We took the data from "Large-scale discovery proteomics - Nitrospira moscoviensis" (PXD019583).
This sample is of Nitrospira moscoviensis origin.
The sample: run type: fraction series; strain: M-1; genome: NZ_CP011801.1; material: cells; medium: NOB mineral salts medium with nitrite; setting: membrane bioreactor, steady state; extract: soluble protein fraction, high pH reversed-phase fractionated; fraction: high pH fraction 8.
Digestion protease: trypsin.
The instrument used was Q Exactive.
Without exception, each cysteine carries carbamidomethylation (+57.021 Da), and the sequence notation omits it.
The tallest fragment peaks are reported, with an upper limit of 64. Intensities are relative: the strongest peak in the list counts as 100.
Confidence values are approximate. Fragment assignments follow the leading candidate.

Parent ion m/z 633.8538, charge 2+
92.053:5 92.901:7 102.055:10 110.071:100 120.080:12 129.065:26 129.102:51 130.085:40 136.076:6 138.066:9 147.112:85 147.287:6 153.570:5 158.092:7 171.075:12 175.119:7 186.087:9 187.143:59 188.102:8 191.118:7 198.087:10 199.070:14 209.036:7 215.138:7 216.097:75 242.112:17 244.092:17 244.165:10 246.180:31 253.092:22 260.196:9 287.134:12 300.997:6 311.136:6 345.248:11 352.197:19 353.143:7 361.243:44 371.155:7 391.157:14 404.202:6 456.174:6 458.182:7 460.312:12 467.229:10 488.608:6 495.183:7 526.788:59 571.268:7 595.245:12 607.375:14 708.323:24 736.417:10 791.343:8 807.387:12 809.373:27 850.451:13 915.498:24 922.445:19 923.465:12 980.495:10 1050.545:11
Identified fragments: 147.112 (y1) | 246.180 (y2) | 345.248 (y3) | 526.788 (y9(2+)) | 215.138 (b2) | 352.197 (b3) | 809.373 (b7) | 129.102 (y1-H2O) | 130.085 (y1-NH3) | 187.143 (a2) | 216.097 (internal-EN-CO) | 244.092 (internal-EN) | 253.092 (internal-HD) | 102.055 (imm(E)) | 110.071 (imm(H))
First choice: TLHDVENIVVK 99%
PTMs: none
Formula: C56H95N15O18
Precursor error: -3.9 ppm
Explained intensity: 54%
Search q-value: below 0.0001
Protein match: Cation efflux system protein CzcA (czcA, A0A0K2GDU9)
Location: 246-256
Taxon: Nitrospira moscoviensis
Measured neutral mass: 1265.693 Da
Order not shown by the fragments: T1-L2, D4-N7